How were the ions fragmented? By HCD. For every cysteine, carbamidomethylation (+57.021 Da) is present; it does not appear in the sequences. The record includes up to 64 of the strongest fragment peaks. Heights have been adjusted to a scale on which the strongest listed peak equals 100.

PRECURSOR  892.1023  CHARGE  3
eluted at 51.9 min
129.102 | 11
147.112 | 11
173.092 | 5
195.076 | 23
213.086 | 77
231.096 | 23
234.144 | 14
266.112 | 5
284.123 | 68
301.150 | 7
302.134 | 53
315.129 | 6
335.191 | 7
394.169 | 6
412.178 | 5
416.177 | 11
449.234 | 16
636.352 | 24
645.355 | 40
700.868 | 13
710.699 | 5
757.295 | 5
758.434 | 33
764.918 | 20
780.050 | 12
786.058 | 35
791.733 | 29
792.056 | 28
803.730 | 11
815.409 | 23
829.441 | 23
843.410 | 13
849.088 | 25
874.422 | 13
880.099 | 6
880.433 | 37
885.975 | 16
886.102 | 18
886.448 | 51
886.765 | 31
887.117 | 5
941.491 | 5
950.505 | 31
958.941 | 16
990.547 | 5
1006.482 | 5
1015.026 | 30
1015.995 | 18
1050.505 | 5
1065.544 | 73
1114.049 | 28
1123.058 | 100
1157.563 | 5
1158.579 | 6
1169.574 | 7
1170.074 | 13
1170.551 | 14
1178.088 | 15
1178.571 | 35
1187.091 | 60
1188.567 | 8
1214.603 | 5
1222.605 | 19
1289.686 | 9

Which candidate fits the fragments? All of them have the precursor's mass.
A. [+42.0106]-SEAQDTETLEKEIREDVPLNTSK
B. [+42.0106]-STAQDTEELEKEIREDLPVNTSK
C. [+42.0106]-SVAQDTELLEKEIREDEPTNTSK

Final answer: B, [+42.0106]-STAQDTEELEKEIREDLPVNTSK. Matched fragment ions of the b and y series: 12 for A, 21 for B and 5 for C.

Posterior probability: 99%
Fragment assignments:
* 129.10 = y1-H2O
* 147.11 = y1
* 173.09 = int TA
* 213.09 = b2-H2O
* 231.10 = b2
* 234.14 = y2
* 284.12 = b3-H2O
* 301.15 = int TAQ
* 302.13 = b3
* 315.13 = int AQD
* 335.19 = y3
* 412.18 = b4-H2O
* 416.18 = int TAQD
* 449.23 = y4
* 636.35 = y11^2+
* 645.36 = y6
* 700.87 = y12^2+
* 757.30 = b7-H2O
* 758.43 = y7
* 764.92 = y13^2+
* 791.73 = y20^3+
* 815.41 = y21^3+
* 829.44 = y14^2+
* 849.09 = y22^3+
* 885.98 = y15^2+
* 886.10 = parent-H2O^3+
* 941.49 = y16-H2O^2+
* 950.51 = y16^2+
* 958.94 = b16^2+
* 1006.48 = b17-H2O^2+
* 1015.03 = y17^2+
* 1065.54 = y18^2+
* 1114.05 = y19-H2O^2+
* 1123.06 = y19^2+
* 1170.55 = b20^2+
* 1178.09 = y20-H2O^2+
* 1178.57 = y20-NH3^2+
* 1187.09 = y20^2+
* 1222.61 = y21^2+